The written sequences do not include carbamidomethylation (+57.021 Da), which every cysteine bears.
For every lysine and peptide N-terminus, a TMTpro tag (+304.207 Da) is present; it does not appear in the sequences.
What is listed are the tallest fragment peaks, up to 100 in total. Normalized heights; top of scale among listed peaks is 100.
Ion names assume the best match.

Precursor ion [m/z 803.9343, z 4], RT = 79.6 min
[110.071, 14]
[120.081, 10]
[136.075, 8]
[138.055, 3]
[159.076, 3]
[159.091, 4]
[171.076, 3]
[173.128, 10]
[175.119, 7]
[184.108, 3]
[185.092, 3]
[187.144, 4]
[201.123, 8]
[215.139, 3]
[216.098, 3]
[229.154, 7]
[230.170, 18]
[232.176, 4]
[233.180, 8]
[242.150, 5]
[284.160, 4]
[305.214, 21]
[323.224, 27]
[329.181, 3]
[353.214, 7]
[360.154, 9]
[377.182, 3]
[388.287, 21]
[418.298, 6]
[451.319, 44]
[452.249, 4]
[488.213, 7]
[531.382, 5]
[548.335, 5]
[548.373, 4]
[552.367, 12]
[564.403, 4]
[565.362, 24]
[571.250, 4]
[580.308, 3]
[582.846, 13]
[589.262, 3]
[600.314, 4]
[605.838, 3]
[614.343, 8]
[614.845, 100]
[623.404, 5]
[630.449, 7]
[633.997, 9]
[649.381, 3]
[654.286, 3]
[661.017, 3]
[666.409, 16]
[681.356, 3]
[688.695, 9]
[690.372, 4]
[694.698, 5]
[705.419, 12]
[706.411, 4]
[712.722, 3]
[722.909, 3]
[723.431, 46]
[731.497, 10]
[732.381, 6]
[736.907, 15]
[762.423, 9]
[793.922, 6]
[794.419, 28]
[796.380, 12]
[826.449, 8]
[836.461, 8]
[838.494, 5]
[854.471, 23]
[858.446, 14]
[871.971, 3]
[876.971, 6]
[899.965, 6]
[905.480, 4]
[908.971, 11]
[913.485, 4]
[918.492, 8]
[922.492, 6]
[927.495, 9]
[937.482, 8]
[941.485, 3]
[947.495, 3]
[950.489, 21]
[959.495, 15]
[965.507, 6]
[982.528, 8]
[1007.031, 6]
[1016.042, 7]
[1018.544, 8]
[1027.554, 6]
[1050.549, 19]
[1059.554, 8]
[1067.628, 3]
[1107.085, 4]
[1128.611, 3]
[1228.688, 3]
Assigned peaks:
y1 451.319
y2 565.362
y3 666.409
y4 723.431
y5 854.471
y6 982.528
b1 452.249
b2 580.308
b3 681.356
b4 796.380
b5 1228.688
b5²⁺ 614.845
b7²⁺ 736.907
b8²⁺ 794.419
b9²⁺ 858.446
b10²⁺ 908.971
b11²⁺ 959.495
b12²⁺ 1016.042
b13²⁺ 1059.554
y2-NH3 548.335
y3-NH3 649.381
y4-H2O 705.419
y4-NH3 706.411
y4-H2O²⁺ 353.214
y5-H2O 836.461
y6-NH3 965.507
y10-NH3²⁺ 690.372
b4-CH4SO 732.381
b5-H2O²⁺ 605.838
b10-H2O²⁺ 899.965
b11-H2O²⁺ 950.489
b12-H2O²⁺ 1007.031
b13-H2O²⁺ 1050.549
b14-H2O²⁺ 1107.085
int GT 159.076
int IS-CO 173.128
int TI-CO 187.144
int IS 201.123
int TI 215.139
int TN 216.098
int LQ 242.150
int SLQ 329.181
int PFD 360.154
int PFDQ 488.213
int PFDQT 589.262
immonium F 120.081
cleaved tag 305.214
Interpretation: M(ox)QTDKPFDQTTISLQMGTNK (confident)
PTMs: oxidation on M1; Elemental formula: C120[13C]21H233N29[15N]6O44S2; Monoisotopic mass: 3211.7039 Da; Precursor mass error: +1.3 ppm; Share of listed intensity explained: 62%; Bond coverage: 18 of 19; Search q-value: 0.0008; Organism: Homo sapiens

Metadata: Source species: Homo sapiens. The sample was digested using trypsin. Mass spectrometer: Orbitrap Exploris 480. Fragmentation method: HCD.